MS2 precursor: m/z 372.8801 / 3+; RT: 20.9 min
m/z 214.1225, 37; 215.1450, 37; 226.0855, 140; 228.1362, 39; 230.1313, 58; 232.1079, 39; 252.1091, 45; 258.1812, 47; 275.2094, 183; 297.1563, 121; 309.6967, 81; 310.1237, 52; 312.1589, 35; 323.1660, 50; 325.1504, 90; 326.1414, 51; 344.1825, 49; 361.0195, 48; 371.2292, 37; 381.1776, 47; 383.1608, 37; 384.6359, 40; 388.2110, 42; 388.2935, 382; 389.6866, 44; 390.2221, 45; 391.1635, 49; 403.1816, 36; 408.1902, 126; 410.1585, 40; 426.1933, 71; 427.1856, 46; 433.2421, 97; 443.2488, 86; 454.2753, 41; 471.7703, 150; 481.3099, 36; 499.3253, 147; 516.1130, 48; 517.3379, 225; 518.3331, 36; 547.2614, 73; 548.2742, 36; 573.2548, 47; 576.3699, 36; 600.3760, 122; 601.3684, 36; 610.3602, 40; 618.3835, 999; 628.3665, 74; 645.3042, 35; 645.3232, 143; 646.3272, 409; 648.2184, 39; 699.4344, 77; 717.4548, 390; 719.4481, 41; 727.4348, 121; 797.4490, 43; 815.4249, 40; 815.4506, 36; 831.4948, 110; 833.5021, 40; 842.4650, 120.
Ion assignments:
y2	275.2094
y3	388.2935
y4	517.3379
y5	618.3835
y5^2+	309.6967
y6	717.4548
y7	831.4948
y2-NH3	258.1812
y4-H2O	499.3253
y5-H2O	600.3760
y8-H2O^2+	471.7703
b4-NH3	383.1608
internal TEL	344.1825
internal ELK	371.2292
Plausible peptides:
* GVENVTELKK, probability 99%
Calculated monoisotopic mass: 1115.6186 Da; Error: -0.1 ppm; Intensity explained: 48%; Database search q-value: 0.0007; Neutral mass: 1115.618 Da

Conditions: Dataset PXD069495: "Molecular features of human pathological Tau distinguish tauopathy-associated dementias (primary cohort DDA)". Sample: Homo sapiens. Conditions of this sample: material: cerebral cortex; clinical group: Alzheimer disease; extract: sarkosyl-insoluble fraction. Cleaved with trypsin. Measurements were performed with timsTOF Pro as the instrument.